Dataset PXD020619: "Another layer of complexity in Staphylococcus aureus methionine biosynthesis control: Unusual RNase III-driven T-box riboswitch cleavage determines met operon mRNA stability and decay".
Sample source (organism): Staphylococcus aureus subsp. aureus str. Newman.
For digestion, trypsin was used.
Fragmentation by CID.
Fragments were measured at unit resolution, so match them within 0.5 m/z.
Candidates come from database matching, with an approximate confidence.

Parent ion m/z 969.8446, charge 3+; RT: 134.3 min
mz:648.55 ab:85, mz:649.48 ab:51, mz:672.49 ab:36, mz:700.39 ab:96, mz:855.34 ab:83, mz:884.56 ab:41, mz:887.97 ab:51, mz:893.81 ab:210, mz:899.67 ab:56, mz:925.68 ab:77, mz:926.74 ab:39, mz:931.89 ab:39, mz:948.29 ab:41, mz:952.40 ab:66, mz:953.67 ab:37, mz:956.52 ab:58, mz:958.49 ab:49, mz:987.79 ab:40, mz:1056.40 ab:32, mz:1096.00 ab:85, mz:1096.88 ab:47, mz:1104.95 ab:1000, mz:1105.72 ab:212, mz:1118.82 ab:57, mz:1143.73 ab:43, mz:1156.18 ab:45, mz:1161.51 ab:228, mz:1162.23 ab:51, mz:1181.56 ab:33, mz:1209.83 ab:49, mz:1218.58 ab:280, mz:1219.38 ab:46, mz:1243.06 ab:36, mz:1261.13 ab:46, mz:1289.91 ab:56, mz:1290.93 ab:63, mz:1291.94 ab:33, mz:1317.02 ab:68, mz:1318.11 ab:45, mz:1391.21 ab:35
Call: NDDKNLPTNQNVAQLVEDLRLEIQK
Probability: 90%
Mods: none; Molecular formula: C123H207N37O44; Precursor error: +0.8 ppm; Share of listed intensity explained: 57%; Bonds covered: 8 of 24; Protein: Uncharacterized protein SAV0385 (SAV0385, P60854); Protein positions: 85-109; Neutral mass: 2906.512 Da
Ions assigned:
mz:648.55 ab:85 (n/a), mz:649.48 ab:51 (n/a), mz:672.49 ab:36 (n/a), mz:700.39 ab:96 (b6), mz:855.34 ab:83 (y22+++), mz:884.56 ab:41 (y15++), mz:887.97 ab:51 (n/a), mz:893.81 ab:210 (y23+++), mz:899.67 ab:56 (y7), mz:925.68 ab:77 (n/a), mz:926.74 ab:39 (n/a), mz:931.89 ab:39 (n/a), mz:948.29 ab:41 (n/a), mz:952.40 ab:66 (n/a), mz:953.67 ab:37 (n/a), mz:956.52 ab:58 (n/a), mz:958.49 ab:49 (n/a), mz:987.79 ab:40 (n/a), mz:1056.40 ab:32 (n/a), mz:1096.00 ab:85 (y19-H2O++ or y19-NH3++), mz:1096.88 ab:47 (n/a), mz:1104.95 ab:1000 (y19++), mz:1105.72 ab:212 (n/a), mz:1118.82 ab:57 (n/a), mz:1143.73 ab:43 (y9), mz:1156.18 ab:45 (n/a), mz:1161.51 ab:228 (y20++), mz:1162.23 ab:51 (n/a), mz:1181.56 ab:33 (n/a), mz:1209.83 ab:49 (n/a), mz:1218.58 ab:280 (y21++), mz:1219.38 ab:46 (n/a), mz:1243.06 ab:36 (n/a), mz:1261.13 ab:46 (n/a), mz:1289.91 ab:56 (n/a), mz:1290.93 ab:63 (n/a), mz:1291.94 ab:33 (n/a), mz:1317.02 ab:68 (n/a), mz:1318.11 ab:45 (n/a), mz:1391.21 ab:35 (n/a)